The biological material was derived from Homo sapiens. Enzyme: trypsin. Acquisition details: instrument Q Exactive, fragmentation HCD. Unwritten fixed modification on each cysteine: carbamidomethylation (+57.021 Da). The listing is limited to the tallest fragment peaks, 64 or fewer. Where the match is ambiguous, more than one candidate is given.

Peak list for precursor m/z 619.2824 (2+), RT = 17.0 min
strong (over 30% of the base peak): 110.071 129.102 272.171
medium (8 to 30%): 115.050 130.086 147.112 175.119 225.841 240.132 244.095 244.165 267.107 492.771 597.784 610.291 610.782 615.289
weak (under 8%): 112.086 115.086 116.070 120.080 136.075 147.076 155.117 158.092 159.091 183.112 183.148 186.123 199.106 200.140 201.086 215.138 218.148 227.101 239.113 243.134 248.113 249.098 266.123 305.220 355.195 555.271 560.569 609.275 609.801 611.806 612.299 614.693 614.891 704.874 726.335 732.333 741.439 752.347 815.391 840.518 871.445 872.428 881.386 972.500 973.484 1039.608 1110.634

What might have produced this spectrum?
[Carbamyl]-AEIEHHEMAK
Certainty: 85%
Competing matches: none in contention

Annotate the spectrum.
110.071 immonium H; 115.050 b(1); 129.102 y(1)-18; 130.086 y(1)-17; 147.112 y(1); 200.140 y(2)-18; 218.148 y(2); 244.095 b(2); 615.289 y(5); 752.347 y(6); 881.386 y(7)

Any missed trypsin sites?
Count: 0.